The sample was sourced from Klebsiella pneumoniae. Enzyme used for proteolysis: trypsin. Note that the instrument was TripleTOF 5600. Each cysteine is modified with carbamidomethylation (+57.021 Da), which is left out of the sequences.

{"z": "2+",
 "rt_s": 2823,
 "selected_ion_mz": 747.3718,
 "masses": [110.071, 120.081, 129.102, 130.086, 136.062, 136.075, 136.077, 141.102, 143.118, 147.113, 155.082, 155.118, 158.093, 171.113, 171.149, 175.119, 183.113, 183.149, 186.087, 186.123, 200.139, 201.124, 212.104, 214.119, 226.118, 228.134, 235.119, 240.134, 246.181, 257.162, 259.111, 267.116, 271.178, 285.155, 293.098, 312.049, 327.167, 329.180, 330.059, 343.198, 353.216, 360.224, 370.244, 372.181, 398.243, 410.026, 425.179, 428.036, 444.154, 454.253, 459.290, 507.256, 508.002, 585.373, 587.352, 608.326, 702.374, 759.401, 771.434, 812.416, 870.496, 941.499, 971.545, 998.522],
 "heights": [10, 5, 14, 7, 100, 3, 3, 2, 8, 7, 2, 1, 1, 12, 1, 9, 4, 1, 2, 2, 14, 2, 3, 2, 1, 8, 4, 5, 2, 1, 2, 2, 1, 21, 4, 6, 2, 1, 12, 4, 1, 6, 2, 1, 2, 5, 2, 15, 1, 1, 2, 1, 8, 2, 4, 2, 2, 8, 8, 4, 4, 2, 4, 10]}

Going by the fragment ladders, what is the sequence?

The neutral mass is 1492.729 Da for the 2+ precursor at m/z 747.3718.

y-ion series, C-terminus onward, starting at 19.018 (water plus a proton):
y1 147.113: +128.095 = K
y2 246.181: +99.068 = V
y3 360.224: +114.043 = N
y4 459.290: +99.066 = V
y5 587.352: +128.062 = Q
y6 702.374: +115.022 = D
y7 759.401: +57.027 = G
Final y -> MH+: 734.34 = residues not identified by this step

Reading from the N-terminal end, the b series starts at a proton (1.007):
b2 171.113: +170.106 = a gap consistent with A + V, or G + L/I
b3 285.155: +114.042 = N
b4 398.243: +113.088 = L/I

Between the cleavages of b 398.243 and y 759.401, by the precursor mass: 337.10 = residues not identified by this step

These singly charged ions give only part of the sequence: [170.106 Da]NL[337.10 Da]GDQVNVK. I and L are not distinguished.

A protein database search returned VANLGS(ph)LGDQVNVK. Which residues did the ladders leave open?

The gap of 170.106 is VA, calculated 170.106.
The gap of 337.10 is GS(ph)L, calculated 337.104.
Calculated mass 1492.729 Da; observed 1492.729 Da.

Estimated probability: 0.99
What each peak is: y1 +K = 147.113; y2 +V = 246.181; y3 +N = 360.224; y4 +V = 459.290; y5 +Q = 587.352; y6 +D = 702.374; y7 +G = 759.401; b2 +VA = 171.113; b3 +N = 285.155; b4 +L = 398.243; y1-H2O = 129.102; y1-NH3 = 130.086; y3-NH3 = 343.198; y9-H3PO4 = 941.499; y10-H3PO4 = 998.522; a2 = 143.118; a3 = 257.162; a4 = 370.244